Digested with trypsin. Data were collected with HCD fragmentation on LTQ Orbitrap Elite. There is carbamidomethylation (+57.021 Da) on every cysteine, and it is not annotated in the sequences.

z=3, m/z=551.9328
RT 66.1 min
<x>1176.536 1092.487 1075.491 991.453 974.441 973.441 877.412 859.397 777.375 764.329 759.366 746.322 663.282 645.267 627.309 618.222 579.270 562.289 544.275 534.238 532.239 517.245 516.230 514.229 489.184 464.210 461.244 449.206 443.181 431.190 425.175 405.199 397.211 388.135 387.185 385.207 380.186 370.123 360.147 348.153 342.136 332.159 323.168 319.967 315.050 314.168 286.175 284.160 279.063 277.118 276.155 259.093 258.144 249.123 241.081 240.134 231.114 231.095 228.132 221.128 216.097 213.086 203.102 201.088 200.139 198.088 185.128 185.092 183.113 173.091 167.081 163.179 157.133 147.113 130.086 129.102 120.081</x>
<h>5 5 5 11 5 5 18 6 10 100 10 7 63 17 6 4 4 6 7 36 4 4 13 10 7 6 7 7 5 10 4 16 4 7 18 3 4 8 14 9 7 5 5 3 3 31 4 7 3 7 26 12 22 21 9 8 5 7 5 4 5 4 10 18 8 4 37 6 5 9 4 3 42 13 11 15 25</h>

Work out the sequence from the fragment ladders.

The precursor's neutral mass is 1652.777 Da, given m/z 551.9328 and charge 3+.

y ions read from the C-terminal end; the starting point is water plus a proton (19.018):
y1 147.113: +128.095 = K
y2 276.155: +129.042 = E
y3 405.199: +129.044 = E
y4 534.238: +129.039 = E
y5 663.282: +129.044 = E
y6 764.329: +101.047 = T
y7 877.412: +113.083 = L/I
y8 991.453: +114.041 = N
Last y ion to whole peptide (MH+): 662.33 = an unread stretch

b ions: N-terminus first, starting mass one proton (1.007):
b2 185.128: +184.121 = a gap (could be A + L/I, in either order)
b3 314.168: +129.040 = E
b4 461.244: +147.076 = F
b5 562.289: +101.045 = T
b7 777.375: +215.086 = a gap (could be N + T, or Q + S, in either order)

Given the precursor mass, the b ion at 562.289 and the y ion at 991.453 break bonds that are 101.05 apart: T

Together the steps give <184.121>EFTTNLTEEEEK, with each open stretch written as its mass. L = Leu or Ile.

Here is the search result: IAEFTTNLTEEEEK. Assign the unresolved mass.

- IA: calculated 184.121, observed 184.121
The peptide's calculated mass is 1652.778 Da.

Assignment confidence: 0.99
Labelled peaks:
m/z 764.329: y6
m/z 663.282: y5
m/z 157.133: a2
m/z 185.128: b2
m/z 534.238: y4
m/z 314.168: b3
m/z 276.155: y2
m/z 120.081: immonium F
m/z 258.144: y2-18
m/z 249.123: internal FT
m/z 201.088: internal AE
m/z 387.185: y3-18
m/z 877.412: y7
m/z 645.267: y5-18
m/z 405.199: y3
m/z 129.102: y1-18
m/z 147.113: y1
m/z 516.230: y4-18
m/z 259.093: internal EE
m/z 991.453: y8
m/z 130.086: y1-17
m/z 203.102: y3^2
m/z 777.375: b7
m/z 759.366: b7-18
m/z 241.081: internal EE-18
m/z 173.091: internal AE-28
m/z 348.153: internal AEF
m/z 200.139: internal NL-28
m/z 370.123: internal EEE-18
m/z 388.135: internal EEE
m/z 231.095: internal TE
m/z 746.322: y6-18
m/z 544.275: b5-18
m/z 461.244: b4
m/z 489.184: internal TEEE
m/z 277.118: internal EF
m/z 464.210: internal FTTN
m/z 859.397: y7-18
m/z 562.289: b5
m/z 216.097: internal TN
m/z 974.441: y8-18 isotope
m/z 973.441: y8-18
m/z 228.132: internal NL
m/z 231.114: internal FT-18
m/z 286.175: a3
m/z 213.086: internal TE-18
m/z 198.088: internal TN-18
m/z 221.128: internal FT-28